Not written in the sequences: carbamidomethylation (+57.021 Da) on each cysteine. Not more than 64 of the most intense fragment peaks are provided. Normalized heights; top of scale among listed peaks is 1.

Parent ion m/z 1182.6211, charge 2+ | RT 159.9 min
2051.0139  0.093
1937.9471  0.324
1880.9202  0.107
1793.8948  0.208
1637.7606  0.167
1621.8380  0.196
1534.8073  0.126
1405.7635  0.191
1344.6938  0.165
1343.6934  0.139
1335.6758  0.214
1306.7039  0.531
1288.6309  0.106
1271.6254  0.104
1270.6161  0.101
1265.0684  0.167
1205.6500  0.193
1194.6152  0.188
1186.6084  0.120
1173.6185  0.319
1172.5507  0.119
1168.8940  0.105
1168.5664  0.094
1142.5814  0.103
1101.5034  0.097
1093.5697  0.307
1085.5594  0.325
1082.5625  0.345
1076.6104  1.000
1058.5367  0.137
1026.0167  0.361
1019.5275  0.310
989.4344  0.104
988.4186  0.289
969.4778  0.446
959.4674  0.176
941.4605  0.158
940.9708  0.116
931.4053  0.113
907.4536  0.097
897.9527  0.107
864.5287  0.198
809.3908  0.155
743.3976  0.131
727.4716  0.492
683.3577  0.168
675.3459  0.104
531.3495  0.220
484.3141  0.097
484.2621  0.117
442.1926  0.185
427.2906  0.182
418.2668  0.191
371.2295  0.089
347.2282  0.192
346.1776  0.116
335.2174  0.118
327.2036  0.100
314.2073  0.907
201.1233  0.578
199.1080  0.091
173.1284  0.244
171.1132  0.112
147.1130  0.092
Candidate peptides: {"SILLGSGDSEVTEPDHPVLASIK": "99%"}
Formula: C103H170N26O37; Precursor error: +2.4 ppm; Backbone bonds with an ion: 17 of 22; Source protein: Zinc finger and BTB domain-containing protein 2 (ZBTB2, Q8N680); Taxon: Homo sapiens; Neutral mass: 2363.228 Da; Stretches of unproven order: S1-I2, G7-D8, P14-D15, P17-V18, S21-I22
Explained peaks:
147.1130 → y1
171.1132 → int. LG
173.1284 → a2
201.1233 → b2
314.2073 → b3
347.2282 → y3
371.2295 → int. LLGS
418.2668 → y4
427.2906 → b4
484.3141 → b5
531.3495 → y5
727.4716 → y7
743.3976 → b8
864.5287 → y8
940.9708 → y18 2+
941.4605 → b10-H2O
959.4674 → b10
969.4778 → y19 2+
1026.0167 → y20 2+
1058.5367 → b11
1076.6104 → y10
1082.5625 → y21 2+
1173.6185 → precursor-H2O 2+
1205.6500 → y11
1270.6161 → b13-H2O
1271.6254 → b13-H2O M+1
1288.6309 → b13
1306.7039 → y12
1405.7635 → y13
1534.8073 → y14
1621.8380 → y15
1637.7606 → b16
1793.8948 → y17
1880.9202 → y18
1937.9471 → y19
2051.0139 → y20

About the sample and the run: The sample derives from Homo sapiens. Sample details: material: cells; strain: 143B.TK- and its rho0 derivative (mixed); method: SILAC labelling, Q Exactive; silac mix: rho0 cells versus parental 143B.TK- cells. Protein digestion was performed with trypsin. Ion dissociation was performed by HCD.